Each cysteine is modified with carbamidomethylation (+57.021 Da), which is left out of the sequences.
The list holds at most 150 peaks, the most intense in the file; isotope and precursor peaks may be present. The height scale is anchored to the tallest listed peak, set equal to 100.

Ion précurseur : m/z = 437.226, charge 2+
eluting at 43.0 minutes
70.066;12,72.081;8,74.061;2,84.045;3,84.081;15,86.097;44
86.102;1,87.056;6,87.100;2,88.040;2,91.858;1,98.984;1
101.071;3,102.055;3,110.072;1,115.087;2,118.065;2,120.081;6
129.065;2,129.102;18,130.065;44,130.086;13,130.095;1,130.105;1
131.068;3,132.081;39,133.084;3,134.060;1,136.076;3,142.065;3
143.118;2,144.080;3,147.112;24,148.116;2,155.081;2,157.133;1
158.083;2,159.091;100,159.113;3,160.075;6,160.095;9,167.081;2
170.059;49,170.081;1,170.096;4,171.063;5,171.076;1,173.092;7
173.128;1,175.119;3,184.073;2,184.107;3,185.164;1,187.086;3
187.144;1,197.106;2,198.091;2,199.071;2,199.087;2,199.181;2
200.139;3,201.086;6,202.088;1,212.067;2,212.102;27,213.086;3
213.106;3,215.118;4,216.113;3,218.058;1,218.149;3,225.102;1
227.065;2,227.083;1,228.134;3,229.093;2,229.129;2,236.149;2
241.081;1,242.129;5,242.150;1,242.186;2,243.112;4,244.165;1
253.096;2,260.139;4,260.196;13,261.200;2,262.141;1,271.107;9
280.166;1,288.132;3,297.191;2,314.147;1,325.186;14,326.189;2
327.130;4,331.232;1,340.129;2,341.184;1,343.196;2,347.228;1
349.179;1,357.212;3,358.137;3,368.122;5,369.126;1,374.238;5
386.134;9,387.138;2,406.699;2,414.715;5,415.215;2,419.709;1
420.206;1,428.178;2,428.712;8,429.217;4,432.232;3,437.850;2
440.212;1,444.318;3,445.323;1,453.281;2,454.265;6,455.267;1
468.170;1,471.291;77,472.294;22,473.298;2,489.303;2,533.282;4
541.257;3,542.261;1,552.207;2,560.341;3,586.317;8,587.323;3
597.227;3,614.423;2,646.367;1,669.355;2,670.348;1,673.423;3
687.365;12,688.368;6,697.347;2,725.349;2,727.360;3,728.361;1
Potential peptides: {"WTDPNLK": "secure, 99%"}
Modified residues: none | Chemical formula: C40H60N10O12 | Matched intensity: 58% | Protein: 26S proteasome regulatory subunit RPN1 (RPN1, P38764) | Location: 106-112
Marked peaks: imm P at 70.07 | imm T at 74.06 | imm K-NH3 at 84.08 | imm L/I at 86.10 | imm N at 87.06 | imm L/I 13C at 87.10 | imm D at 88.04 | y(1)-H2O at 129.10 | y(1)-NH3 at 130.09 | y(1) at 147.11 | y(1) 13C at 148.12 | imm W at 159.09 | imm W 13C at 160.10 | PN-CO internal at 184.11 | NL-CO internal at 200.14 | PN internal at 212.10 | DP internal at 213.09 | PN internal 13C at 213.11 | NL internal at 228.13 | y(4)²⁺ at 236.15 | y(2)-H2O at 242.19 | a(2) at 260.14 | y(2) at 260.20 | y(2) 13C at 261.20 | b(2) at 288.13 | PNL internal at 325.19 | PNL internal 13C at 326.19 | DPN internal at 327.13 | y(3)-NH3 at 357.21 | y(3) at 374.24 | TDPN internal at 428.18 | p-NH3²⁺ at 428.71 | p-NH3²⁺ 13C at 429.22 | DPNL internal at 440.21 | y(4)-H2O at 453.28 | y(4)-NH3 at 454.27 | y(4)-NH3 13C at 455.27 | y(4) at 471.29 | y(4) 13C at 472.29 | y(4) 13C2 at 473.30 | y(5) at 586.32 | y(5) 13C at 587.32 | b(5)-NH3 at 597.23 | y(6)-H2O at 669.36 | y(6) at 687.37 | y(6) 13C at 688.37

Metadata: The sample under study is from Saccharomyces cerevisiae. Proteolysis: trypsin. Instrument = Q Exactive; fragmentation = HCD.